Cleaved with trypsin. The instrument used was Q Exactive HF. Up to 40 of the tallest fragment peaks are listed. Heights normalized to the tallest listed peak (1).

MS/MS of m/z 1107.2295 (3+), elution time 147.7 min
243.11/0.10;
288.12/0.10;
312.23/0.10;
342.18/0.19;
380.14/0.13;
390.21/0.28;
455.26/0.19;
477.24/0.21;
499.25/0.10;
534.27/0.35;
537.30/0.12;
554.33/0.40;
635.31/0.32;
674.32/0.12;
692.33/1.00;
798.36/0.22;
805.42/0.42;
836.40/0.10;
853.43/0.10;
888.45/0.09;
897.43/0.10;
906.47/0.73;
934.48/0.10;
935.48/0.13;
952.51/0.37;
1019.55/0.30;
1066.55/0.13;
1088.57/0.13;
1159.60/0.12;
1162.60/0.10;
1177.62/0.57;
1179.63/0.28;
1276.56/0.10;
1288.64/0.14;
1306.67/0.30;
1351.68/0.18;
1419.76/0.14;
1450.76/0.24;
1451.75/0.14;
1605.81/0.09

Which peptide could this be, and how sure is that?
VLVNQPDSVGGIGDVYTDALQ[+0.9840]ASLTLGTGSWGK - 98%

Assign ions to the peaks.
243.11 internal NQ; 288.12 internal TDA; 312.23 b3; 342.18 internal VNQ; 380.14 internal YTD; 390.21 y3; 455.26 internal LVNQ; 477.24 y4; 534.27 y5; 537.30 b5-NH3; 554.33 b5; 635.31 y6; 674.32 y7-H2O; 692.33 y7; 805.42 y8; 836.40 b8-NH3; 853.43 b8; 888.45 y9-H2O; 906.47 y9; 935.48 b9-NH3; 952.51 b9; 1019.55 y10; 1066.55 b11; 1088.57 y11-H2O; 1159.60 y12-H2O; 1162.60 b12-NH3; 1177.62 y12; 1179.63 b12; 1288.64 y13-H2O; 1306.67 y13; 1351.68 b14; 1419.76 y14; 1450.76 b15; 1605.81 y16

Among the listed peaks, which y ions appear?
y3, y4, y5, y6, y7, y8, y9, y10, y12, y13, y14 and y16.

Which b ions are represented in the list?
b3, b5, b8, b9, b11, b12, b14 and b15.